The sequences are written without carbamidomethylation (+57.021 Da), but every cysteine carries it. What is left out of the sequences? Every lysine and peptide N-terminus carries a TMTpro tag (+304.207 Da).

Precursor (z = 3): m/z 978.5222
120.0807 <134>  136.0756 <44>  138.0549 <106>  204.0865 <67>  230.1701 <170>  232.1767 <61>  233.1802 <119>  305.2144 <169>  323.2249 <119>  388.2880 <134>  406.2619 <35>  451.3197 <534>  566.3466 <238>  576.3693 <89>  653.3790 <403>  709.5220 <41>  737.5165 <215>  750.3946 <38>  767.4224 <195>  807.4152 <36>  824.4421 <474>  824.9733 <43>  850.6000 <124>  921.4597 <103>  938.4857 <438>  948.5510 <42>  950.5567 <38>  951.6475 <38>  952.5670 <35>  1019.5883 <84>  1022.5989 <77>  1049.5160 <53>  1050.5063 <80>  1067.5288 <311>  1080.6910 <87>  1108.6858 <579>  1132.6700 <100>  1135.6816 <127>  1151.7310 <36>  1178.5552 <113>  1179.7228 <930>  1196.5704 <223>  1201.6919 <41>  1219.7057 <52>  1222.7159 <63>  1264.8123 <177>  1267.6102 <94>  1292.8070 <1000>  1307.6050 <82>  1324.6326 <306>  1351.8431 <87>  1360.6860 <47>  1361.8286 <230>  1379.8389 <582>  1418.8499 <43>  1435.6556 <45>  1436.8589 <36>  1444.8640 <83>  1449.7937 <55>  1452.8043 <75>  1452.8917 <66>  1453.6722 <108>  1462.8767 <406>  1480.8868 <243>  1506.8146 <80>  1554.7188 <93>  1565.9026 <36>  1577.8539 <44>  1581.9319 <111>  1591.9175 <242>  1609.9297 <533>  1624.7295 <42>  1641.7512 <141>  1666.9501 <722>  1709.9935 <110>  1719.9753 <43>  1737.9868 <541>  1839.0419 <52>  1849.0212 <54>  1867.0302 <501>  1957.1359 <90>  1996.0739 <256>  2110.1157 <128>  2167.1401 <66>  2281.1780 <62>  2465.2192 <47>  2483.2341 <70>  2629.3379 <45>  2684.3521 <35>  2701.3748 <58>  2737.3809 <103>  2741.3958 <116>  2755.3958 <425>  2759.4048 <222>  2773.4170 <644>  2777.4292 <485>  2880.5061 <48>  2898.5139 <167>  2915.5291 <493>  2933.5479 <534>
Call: KLEEALSTEGAEENGNSDK (confidence 0.99)
Modifications: only the fixed ones; Molecular formula: C105[13C]21H208N26[15N]6O46; Error: +0.0 ppm; Share of listed intensity explained: 72%; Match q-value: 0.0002; Taxon: Rattus norvegicus; Measured neutral mass: 2932.545 Da
Peak identities: y1 at 451.3197 | y2 at 566.3466 | y3 at 653.3790 | y4 at 767.4224 | y5 at 824.4421 | y6 at 938.4857 | y7 at 1067.5288 | y8 at 1196.5704 | y9 at 1267.6102 | y10 at 1324.6326 | y11 at 1453.6722 | y12 at 1554.7188 | y13 at 1641.7512 | b1 at 737.5165 | b2 at 850.6000 | b4 at 1108.6858 | b5 at 1179.7228 | b6 at 1292.8070 | b7 at 1379.8389 | b8 at 1480.8868 | b9 at 1609.9297 | b10 at 1666.9501 | b11 at 1737.9868 | b12 at 1867.0302 | b13 at 1996.0739 | b14 at 2110.1157 | b15 at 2167.1401 | b16 at 2281.1780 | b18 at 2483.2341 | y4-NH3 at 750.3946 | y5-NH3 at 807.4152 | y6-NH3 at 921.4597 | y7-H2O at 1049.5160 | y7-NH3 at 1050.5063 | y8-H2O at 1178.5552 | y10-NH3 at 1307.6050 | y11-H2O at 1435.6556 | y13-NH3 at 1624.7295 | b7-H2O at 1361.8286 | b8-H2O at 1462.8767 | b9-H2O at 1591.9175 | b10-H2O++ at 824.9733 | b11-H2O at 1719.9753 | b12-H2O at 1849.0212 | b18-H2O at 2465.2192 | a1 at 709.5220 | a3 at 951.6475 | a4 at 1080.6910 | a5 at 1151.7310 | a6 at 1264.8123 | a7 at 1351.8431 | a8 at 1452.8917 | a9 at 1581.9319 | a11 at 1709.9935 | a12 at 1839.0419 | parent at 2933.5479 | intact tag at 305.2144

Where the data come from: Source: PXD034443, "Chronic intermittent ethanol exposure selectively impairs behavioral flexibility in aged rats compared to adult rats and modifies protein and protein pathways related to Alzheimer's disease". Sample species: Rattus norvegicus. Experimental condition: material: hippocampus; time: aged (70 weeks old at start); tmt mix: ethanol gavage and water gavage rats; fraction: 20. Enzymatic digestion was performed using trypsin. Spectra from Q Exactive HF.